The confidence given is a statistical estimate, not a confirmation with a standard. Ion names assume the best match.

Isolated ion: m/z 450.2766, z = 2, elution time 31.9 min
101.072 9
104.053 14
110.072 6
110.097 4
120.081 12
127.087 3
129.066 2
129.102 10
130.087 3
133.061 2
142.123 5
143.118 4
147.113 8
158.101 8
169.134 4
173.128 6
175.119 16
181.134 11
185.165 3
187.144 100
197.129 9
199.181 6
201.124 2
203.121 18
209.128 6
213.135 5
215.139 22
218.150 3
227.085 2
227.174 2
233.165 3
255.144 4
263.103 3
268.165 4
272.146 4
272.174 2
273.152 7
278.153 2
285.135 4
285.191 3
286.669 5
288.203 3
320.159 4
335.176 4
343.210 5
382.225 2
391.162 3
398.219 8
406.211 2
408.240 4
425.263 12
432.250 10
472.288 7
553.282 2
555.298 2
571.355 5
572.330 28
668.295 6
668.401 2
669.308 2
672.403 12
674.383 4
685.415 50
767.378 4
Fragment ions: 175.119 is y1, 288.203 is y2, 425.263 is y3, 572.330 is y4, 286.669 is y4²⁺, 685.415 is y5, 343.210 is y5²⁺, 215.139 is b2, 408.240 is y3-NH3, 555.298 is y4-NH3, 278.153 is y4-NH3²⁺, 197.129 is b2-H2O, 187.144 is a2, 199.181 is internal II-CO, 227.174 is internal II, 285.135 is internal FH, 398.219 is internal IFH, 110.072 is immonium H, 120.081 is immonium F
Peptide call: TIIFHLR
Match probability: 98%
Mods: none | Elemental formula: C43H70N12O9 | Monoisotopic mass: 898.5389 Da | Precursor error: -0.2 ppm | Share of listed intensity explained: 56% | Cleavages seen: 5 of 6 | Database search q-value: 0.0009

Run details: Digestion: trypsin. Which instrument and fragmentation? Q Exactive HF and HCD.